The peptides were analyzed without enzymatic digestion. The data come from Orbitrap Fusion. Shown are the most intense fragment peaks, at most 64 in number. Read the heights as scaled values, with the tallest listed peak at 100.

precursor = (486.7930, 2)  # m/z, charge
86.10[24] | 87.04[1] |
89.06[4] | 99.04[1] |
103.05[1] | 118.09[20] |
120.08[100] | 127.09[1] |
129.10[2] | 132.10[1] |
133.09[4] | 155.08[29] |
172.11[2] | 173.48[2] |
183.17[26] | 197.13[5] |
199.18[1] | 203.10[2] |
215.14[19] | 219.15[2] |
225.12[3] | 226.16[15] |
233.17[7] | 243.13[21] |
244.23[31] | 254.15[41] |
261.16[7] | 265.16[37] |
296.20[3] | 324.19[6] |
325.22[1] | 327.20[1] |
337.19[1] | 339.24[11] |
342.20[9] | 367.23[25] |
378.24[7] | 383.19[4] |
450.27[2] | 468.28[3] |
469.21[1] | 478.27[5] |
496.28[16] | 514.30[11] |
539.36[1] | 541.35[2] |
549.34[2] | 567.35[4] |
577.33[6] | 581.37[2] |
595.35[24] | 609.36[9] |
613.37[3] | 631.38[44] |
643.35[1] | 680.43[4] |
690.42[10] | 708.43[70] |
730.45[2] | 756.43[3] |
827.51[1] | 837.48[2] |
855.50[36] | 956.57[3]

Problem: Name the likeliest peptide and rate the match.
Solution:
1) ELVPGVLFV, confident, 99%

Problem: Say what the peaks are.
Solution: 86.10 [L/I immonium], 118.09 [y1], 120.08 [F immonium], 127.09 [PG-CO internal], 155.08 [PG internal], 197.13 [VP internal], 215.14 [a2], 225.12 [b2-H2O], 233.17 [LF-CO internal], 243.13 [b2], 254.15 [VPG internal], 261.16 [LF internal], 265.16 [y2], 324.19 [b3-H2O], 342.20 [b3], 367.23 [LVPG internal], 378.24 [y3], 468.28 [a5], 478.27 [b5-H2O], 496.28 [b5], 514.30 [PGVLF internal], 567.35 [a6], 577.33 [b6-H2O], 595.35 [b6], 631.38 [y6], 680.43 [a7], 690.42 [b7-H2O], 708.43 [b7], 730.45 [y7], 827.51 [a8], 837.48 [b8-H2O], 855.50 [b8]